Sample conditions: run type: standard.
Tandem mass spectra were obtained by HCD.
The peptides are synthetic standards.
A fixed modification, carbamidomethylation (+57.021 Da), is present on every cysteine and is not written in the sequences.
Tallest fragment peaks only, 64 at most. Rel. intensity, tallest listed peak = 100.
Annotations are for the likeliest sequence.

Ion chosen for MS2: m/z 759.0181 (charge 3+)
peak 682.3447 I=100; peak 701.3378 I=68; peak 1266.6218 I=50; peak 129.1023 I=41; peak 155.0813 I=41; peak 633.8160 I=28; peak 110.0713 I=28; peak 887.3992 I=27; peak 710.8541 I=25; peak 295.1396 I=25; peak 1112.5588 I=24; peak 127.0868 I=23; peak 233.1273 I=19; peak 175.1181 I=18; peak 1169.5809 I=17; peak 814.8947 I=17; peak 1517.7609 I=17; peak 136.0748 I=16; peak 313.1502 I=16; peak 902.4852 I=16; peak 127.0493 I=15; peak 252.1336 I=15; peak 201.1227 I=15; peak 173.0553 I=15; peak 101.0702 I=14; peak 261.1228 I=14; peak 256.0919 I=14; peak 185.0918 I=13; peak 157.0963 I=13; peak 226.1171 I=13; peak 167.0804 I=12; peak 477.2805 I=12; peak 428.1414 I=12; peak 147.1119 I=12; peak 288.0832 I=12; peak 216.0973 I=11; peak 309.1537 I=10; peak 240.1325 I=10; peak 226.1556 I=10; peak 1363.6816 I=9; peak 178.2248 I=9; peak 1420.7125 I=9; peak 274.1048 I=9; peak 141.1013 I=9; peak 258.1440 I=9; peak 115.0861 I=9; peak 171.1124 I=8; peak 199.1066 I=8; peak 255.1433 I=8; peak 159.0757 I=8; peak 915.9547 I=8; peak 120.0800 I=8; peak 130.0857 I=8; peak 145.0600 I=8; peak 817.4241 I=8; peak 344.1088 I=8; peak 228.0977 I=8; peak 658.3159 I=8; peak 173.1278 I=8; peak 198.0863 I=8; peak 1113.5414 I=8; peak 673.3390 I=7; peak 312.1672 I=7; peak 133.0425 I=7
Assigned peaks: y1 = 175.1181, y7 = 701.3378, y9 = 887.3992, y11 = 1112.5588, y12 = 1169.5809, y13 = 1266.6218, y13^2 = 633.8160, y14 = 1363.6816, y14^2 = 682.3447, y15 = 1420.7125, y15^2 = 710.8541, y16 = 1517.7609, b2 = 173.0553, b3 = 288.0832, y2-NH3 = 255.1433, y3-NH3 = 312.1672, y14-H2O^2 = 673.3390, y17-NH3^2 = 814.8947, b5-H2O = 428.1414, a2 = 145.0600, PG-CO internal = 127.0868, PG internal = 155.0813, PS-CO internal = 157.0963, GT internal = 159.0757, PS-H2O internal = 167.0804, TP-CO internal = 171.1124, PS internal = 185.0918, SQ-H2O internal = 198.0863, TP internal = 199.1066, SQ internal = 216.0973, QP internal = 226.1171, PK internal = 226.1556, PGP internal = 252.1336, DGT-H2O internal = 256.0919, DGT internal = 274.1048, PSQ-H2O internal = 295.1396, GPPG internal = 309.1537, PSQ internal = 313.1502, PPGPK internal = 477.2805, immonium Q = 101.0702
First choice: GDDGTPSQPGPPGPKGEPGSMGPR, strong
Molecular formula: C94H147N29O35S
Theoretical neutral mass: 2274.0335 Da
Precursor error: -0.5 ppm
Matched intensity: 72%
Cleavages seen: 11 of 23
Order not shown by the fragments: G1-D2, G4-Q8, P14-K15, G16-E17, P18-P23